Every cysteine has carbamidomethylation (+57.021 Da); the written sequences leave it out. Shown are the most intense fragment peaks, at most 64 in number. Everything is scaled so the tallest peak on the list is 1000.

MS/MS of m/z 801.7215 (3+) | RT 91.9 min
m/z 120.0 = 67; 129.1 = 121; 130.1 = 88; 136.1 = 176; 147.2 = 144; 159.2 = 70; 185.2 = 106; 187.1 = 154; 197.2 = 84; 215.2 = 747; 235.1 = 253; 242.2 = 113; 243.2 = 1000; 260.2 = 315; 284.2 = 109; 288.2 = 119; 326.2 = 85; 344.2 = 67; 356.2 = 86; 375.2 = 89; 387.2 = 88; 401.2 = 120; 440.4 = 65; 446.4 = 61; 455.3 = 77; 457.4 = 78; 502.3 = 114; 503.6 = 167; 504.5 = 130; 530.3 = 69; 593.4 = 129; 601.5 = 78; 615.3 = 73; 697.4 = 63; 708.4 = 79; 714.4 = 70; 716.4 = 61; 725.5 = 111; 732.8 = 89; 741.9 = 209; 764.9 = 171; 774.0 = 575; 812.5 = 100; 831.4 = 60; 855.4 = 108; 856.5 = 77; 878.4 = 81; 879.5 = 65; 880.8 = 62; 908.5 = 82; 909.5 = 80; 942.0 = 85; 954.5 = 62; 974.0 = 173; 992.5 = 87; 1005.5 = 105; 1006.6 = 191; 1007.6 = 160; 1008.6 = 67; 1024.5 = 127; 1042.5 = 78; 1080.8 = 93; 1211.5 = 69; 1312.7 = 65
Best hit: LEITGEVDPHTGWIM(ox)DFADLK 99%
Calculated monoisotopic mass: 2402.1464 Da | Explained intensity: 54% | Cleavages seen: 15 of 20 | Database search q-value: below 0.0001
Matched peaks:
m/z 120.0 = 67 <immonium F>; 129.1 = 121 <y1-H2O+>; 130.1 = 88 <?>; 136.1 = 176 <?>; 147.2 = 144 <y1+>; 159.2 = 70 <immonium W>; 185.2 = 106 <?>; 187.1 = 154 <?>; 197.2 = 84 <?>; 215.2 = 747 <a2+>; 235.1 = 253 <?>; 242.2 = 113 <y2-H2O+>; 243.2 = 1000 <b2+>; 260.2 = 315 <y2+>; 284.2 = 109 <?>; 288.2 = 119 <?>; 326.2 = 85 <?>; 344.2 = 67 <?>; 356.2 = 86 <b3+>; 375.2 = 89 <y3+>; 387.2 = 88 <?>; 401.2 = 120 <?>; 440.4 = 65 <?>; 446.4 = 61 <y4+>; 455.3 = 77 <?>; 457.4 = 78 <b4+>; 502.3 = 114 <?>; 503.6 = 167 <?>; 504.5 = 130 <?>; 530.3 = 69 <?>; 593.4 = 129 <y5+>; 601.5 = 78 <?>; 615.3 = 73 <a6+>; 697.4 = 63 <?>; 708.4 = 79 <y6+>; 714.4 = 70 <?>; 716.4 = 61 <y12-H2O++>; 725.5 = 111 <y12++>; 732.8 = 89 <?>; 741.9 = 209 <?>; 764.9 = 171 <y13-H2O++>; 774.0 = 575 <y13++>; 812.5 = 100 <?>; 831.4 = 60 <y14++>; 855.4 = 108 <y7+>; 856.5 = 77 <?>; 878.4 = 81 <?>; 879.5 = 65 <?>; 880.8 = 62 <?>; 908.5 = 82 <?>; 909.5 = 80 <?>; 942.0 = 85 <?>; 954.5 = 62 <b9+>; 974.0 = 173 <y17++>; 992.5 = 87 <?>; 1005.5 = 105 <?>; 1006.6 = 191 <?>; 1007.6 = 160 <?>; 1008.6 = 67 <?>; 1024.5 = 127 <y18++>; 1042.5 = 78 <?>; 1080.8 = 93 <?>; 1211.5 = 69 <y10+>; 1312.7 = 65 <y11+>

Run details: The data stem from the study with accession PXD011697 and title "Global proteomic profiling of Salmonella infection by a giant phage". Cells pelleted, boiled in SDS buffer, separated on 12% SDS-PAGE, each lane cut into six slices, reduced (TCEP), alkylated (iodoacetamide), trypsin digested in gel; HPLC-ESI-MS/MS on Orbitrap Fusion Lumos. Conditions of this sample: organism: Salmonella enterica serovar Typhimurium; material: cells; medium: M9CA medium with glucose. The proteins underwent trypsin digestion. Mass spectrometer: Orbitrap Fusion Lumos. Fragment tolerance: 0.5 m/z.